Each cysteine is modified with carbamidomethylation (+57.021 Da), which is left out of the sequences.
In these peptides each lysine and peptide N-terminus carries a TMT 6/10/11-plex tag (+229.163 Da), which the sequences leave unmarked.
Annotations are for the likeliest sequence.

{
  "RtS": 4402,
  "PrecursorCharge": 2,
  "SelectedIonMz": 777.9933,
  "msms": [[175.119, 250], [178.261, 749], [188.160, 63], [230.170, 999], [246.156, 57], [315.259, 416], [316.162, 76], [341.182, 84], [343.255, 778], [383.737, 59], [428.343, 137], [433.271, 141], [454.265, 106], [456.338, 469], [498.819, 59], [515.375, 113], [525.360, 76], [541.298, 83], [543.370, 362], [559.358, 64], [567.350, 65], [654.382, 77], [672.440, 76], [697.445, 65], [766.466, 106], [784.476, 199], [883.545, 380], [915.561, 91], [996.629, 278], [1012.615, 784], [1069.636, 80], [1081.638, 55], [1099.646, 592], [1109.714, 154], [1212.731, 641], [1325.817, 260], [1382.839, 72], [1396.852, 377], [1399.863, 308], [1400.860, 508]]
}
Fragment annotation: 175.119 y_1 +R, 246.156 y_2 +A, 559.358 y_5 +LLS, 672.440 y_6 +L, 915.561 y_9 +GSV, 1012.615 y_10 +P, 1099.646 y_11 +S, 1212.731 y_12 +L, 343.255 b_1 +L, 456.338 b_2 +L, 543.370 b_3 +S, 697.445 b_5 +PG, 784.476 b_6 +S, 883.545 b_7 +V, 996.629 b_8 +L, 1109.714 b_9 +L, 316.162 y_3-NH3, 1081.638 y_11-H2O, 525.360 b_3-H2O, 766.466 b_6-H2O, 315.259 a_1, 428.343 a_2, 515.375 a_3, 341.182 internal PGSV, 454.265 internal PGSVL, 567.350 internal PGSVLL, 230.170 whole tag
Possible peptides:
1. LLSPGSVLLLSAR | almost certain
Mods: only the fixed ones; Molecular formula: C68[13C]4H128N17[15N]O19; Mass error: +0.8 ppm; Share of listed intensity explained: 72%; Cleavages seen: 11 of 12; Precursor neutral mass: 1553.972 Da; Residues the ladder does not order: L10-S11

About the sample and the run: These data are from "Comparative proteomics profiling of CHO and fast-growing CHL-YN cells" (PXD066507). Species: Cricetulus griseus. Recorded for this sample: tmt channels: CHO-K1-IgG cells, CHL-YN-IgG cells, lung tissue (triplicates); fraction: 23. The proteins were cleaved with trypsin. Acquired on Orbitrap Fusion Lumos with HCD.